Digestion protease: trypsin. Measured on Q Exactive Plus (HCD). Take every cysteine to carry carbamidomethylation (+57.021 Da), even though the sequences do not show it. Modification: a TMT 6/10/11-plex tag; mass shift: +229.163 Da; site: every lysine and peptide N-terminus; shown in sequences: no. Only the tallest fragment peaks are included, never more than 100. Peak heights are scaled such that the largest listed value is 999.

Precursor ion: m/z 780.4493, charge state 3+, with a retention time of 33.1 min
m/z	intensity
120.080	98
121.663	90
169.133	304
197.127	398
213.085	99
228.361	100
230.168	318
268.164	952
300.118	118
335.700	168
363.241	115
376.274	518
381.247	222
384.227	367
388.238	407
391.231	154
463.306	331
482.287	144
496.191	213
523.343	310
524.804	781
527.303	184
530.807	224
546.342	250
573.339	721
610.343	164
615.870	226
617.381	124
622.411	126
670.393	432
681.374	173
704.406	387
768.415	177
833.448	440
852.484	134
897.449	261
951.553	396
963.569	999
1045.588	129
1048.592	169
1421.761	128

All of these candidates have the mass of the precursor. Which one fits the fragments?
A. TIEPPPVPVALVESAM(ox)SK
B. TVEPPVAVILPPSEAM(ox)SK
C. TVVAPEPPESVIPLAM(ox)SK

A, TIEPPPVPVALVESAM(ox)SK.

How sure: near certain
Explained peaks:
m/z 230.168: tag ion
m/z 268.164: internal PVA
m/z 376.274: y_1+
m/z 381.247: internal PVAL
m/z 391.231: internal PPPV
m/z 463.306: y_2+
m/z 546.342: y_3-CH4SO+
m/z 573.339: b_3+
m/z 610.343: y_3+
m/z 617.381: y_4-CH4SO+
m/z 670.393: b_4+
m/z 681.374: y_4+
m/z 704.406: y_5-CH4SO+
m/z 768.415: y_5+
m/z 833.448: y_6-CH4SO+
m/z 897.449: y_6+
m/z 963.569: b_7+